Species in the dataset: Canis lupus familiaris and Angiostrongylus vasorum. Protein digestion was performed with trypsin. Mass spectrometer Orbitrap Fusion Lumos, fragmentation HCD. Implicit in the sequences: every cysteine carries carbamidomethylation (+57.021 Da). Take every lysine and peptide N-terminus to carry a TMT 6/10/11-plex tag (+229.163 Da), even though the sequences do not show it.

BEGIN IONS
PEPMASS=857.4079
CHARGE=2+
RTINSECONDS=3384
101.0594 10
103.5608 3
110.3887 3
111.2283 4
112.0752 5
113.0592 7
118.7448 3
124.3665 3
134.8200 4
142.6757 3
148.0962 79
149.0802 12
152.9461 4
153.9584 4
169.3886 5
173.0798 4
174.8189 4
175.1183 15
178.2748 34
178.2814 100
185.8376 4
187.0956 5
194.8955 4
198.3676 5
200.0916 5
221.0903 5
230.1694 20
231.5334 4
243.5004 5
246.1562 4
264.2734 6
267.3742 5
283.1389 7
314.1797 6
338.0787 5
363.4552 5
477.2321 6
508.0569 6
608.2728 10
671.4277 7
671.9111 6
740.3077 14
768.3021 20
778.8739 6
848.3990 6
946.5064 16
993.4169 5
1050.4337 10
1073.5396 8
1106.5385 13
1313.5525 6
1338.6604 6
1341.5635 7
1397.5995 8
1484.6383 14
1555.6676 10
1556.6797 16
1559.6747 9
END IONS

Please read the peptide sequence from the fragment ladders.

A neutral mass of 1712.801 Da follows from the precursor at m/z 857.4079 with charge 2+.

In the y series, reading runs from the C-terminus and begins at water plus a proton (19.018):
y1 175.1183: +156.1005 = R
y 946.5064: +771.3881 = a gap (residues unknown)
y 1106.5385: +160.0321 = C(+57.02)
y 1397.5995: +291.0610 = a gap that may be C(+57.02) + M (this step gives no order)
Subtracting the last y ion from MH+: 316.21 = S with the terminal +229.16

With a proton (1.007) as the starting point, the b ladder from the N-terminus reads:
b2 477.2321: +476.2248 = a gap that may be C(+57.02) + S, after taking off the terminal +229.16 (this step gives no order)
b3 608.2728: +131.0407 = M
b4 768.3021: +160.0293 = C(+57.02)
b6 993.4169: +225.1148 = a gap that may be P + Q (this step gives no order)
b7 1050.4337: +57.0168 = G
b9 1341.5635: +291.1298 = a gap that may be Q + Y (this step gives no order)
End of the b ladder to MH+ - H2O: 354.23 = a gap (residues unknown)

The complement of y 1397.5995 lies 160.02 from b 477.2321: C(+57.02)
The complement of y 175.1183 lies 198.13 from b 1341.5635: a mass that would fit V + V

Putting the steps together: SCMC[225.1148 Da]G[291.1298 Da][198.13 Da]R. This is not a full sequence.

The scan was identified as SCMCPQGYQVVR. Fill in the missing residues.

225.1148 = PQ (calculated 225.111)
291.1298 = YQ (calculated 291.122)
198.13 = VV (calculated 198.137)
The peptide's calculated mass is 1712.800 Da.

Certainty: 0.99
Fragment assignments:
| m/z | ion |
|---|---|
| 175.12 | y1 |
| 946.51 | y8 |
| 1106.54 | y9 |
| 1397.60 | y11 |
| 477.23 | b2 |
| 608.27 | b3 |
| 768.30 | b4 |
| 993.42 | b6 |
| 1050.43 | b7 |
| 1341.56 | b9 |
| 740.31 | a4 |
| 1313.55 | a9 |
| 848.40 | prec-18^2 |
| 230.17 | intact tag |